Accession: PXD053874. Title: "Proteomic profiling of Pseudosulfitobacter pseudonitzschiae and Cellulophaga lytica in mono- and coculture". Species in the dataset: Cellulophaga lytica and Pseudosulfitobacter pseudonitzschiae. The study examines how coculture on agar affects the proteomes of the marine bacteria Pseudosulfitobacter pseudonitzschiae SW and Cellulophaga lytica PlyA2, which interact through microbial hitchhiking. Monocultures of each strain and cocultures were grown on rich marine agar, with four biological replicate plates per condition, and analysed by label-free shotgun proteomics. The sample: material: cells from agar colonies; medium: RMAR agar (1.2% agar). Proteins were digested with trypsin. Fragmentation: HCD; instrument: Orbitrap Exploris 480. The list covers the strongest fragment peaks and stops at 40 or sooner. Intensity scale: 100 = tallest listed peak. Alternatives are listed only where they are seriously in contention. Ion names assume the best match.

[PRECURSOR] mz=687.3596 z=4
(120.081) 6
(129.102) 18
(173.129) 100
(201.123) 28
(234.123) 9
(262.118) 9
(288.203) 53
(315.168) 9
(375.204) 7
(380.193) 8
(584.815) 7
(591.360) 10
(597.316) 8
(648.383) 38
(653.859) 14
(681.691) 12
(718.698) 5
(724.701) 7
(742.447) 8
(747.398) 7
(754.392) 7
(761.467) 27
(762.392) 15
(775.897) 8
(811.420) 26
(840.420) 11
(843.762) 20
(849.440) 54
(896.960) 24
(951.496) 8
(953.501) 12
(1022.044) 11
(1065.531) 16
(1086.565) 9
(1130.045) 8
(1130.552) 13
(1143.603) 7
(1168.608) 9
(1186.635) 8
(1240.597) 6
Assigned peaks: 288.203 -> y2, 747.398 -> y6, 951.496 -> y8, 1065.531 -> y9, 597.316 -> y10(2+), 653.859 -> y11(2+), 775.897 -> y13(2+), 840.420 -> y14(2+), 896.960 -> y15(2+), 953.501 -> y16(2+), 1022.044 -> y17(2+), 681.691 -> y17(3+), 1086.565 -> y18(2+), 724.701 -> y18(3+), 762.392 -> y19(3+), 811.420 -> y20(3+), 849.440 -> y21(3+), 201.123 -> b2, 315.168 -> b3, 173.129 -> a2, 234.123 -> internal NF-CO, 262.118 -> internal NF, 375.204 -> internal LNF, 380.193 -> internal IEH, 120.081 -> immonium F
Putative peptide: SLNFIEHIIEEDLKNGFSKEDLR (very strong)
PTMs: none | Molecular formula: C122H192N32O40 | Calculated monoisotopic mass: 2745.3974 Da | Precursor error: +4.3 ppm | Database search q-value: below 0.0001 | From protein: Glutamine--tRNA ligase (Celly_1323, F0RHA9) | Position in protein: 7-29 | Organism: Cellulophaga lytica | Neutral mass: 2745.409 Da | Order not shown by the fragments: S1-L2, E11-D12, G16-F17, S18-D21, L22-R23
Likely co-fragmented peptide: KVSITNVIDESIIGGFVLR (3+), giving 591.360 -> y5, 648.383 -> y6, 742.447 -> b7, 761.467 -> y7, 1186.635 -> b11